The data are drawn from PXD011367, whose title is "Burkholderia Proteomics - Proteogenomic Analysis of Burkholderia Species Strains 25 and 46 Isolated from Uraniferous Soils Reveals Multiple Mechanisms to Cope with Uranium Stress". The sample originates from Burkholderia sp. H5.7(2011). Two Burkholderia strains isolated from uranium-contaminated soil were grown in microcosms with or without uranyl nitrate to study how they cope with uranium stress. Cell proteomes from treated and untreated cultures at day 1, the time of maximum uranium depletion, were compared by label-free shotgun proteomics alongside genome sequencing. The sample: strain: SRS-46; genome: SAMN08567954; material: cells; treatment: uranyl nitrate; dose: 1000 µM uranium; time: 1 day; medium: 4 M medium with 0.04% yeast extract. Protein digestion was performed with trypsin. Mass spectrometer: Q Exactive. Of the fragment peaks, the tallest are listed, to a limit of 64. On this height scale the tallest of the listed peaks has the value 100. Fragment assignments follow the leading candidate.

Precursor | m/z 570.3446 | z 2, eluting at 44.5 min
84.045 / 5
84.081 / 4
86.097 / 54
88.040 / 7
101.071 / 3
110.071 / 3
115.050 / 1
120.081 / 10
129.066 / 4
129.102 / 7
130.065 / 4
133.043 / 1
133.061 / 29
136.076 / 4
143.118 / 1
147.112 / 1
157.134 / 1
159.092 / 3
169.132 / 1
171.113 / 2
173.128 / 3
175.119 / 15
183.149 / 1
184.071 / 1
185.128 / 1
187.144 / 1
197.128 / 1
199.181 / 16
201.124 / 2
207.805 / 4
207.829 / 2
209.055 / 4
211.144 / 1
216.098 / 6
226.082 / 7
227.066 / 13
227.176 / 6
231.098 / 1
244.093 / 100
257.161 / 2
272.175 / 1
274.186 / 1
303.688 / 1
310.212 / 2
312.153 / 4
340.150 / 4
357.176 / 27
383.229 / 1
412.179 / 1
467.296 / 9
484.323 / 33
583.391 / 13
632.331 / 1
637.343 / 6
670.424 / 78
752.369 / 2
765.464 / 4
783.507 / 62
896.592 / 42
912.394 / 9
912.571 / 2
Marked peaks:
244.09,b2
670.42,y6
783.51,y7
86.10,immonium L/I
896.59,y8
484.32,y4
357.18,b3
199.18,int LL-CO
175.12,y1
583.39,y5
227.07,b2-NH3
467.30,y4-NH3
226.08,b2-H2O
88.04,a1
227.18,int LL
216.10,a2
84.05,immonium Q-NH3
340.15,b3-NH3
173.13,int LS-CO
101.07,immonium Q
257.16,y2-NH3
310.21,int VPL
201.12,int LS
211.14,int PL
197.13,int VP
183.15,int PL-CO
274.19,y2
169.13,int VP-CO
Best hit: DQLLSVPLVR
Match probability: 0.99
Chemical formula: C51H90N14O15; Precursor mass error: +3.2 ppm; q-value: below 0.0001; Order not shown by the fragments: D1-Q2, P7-L8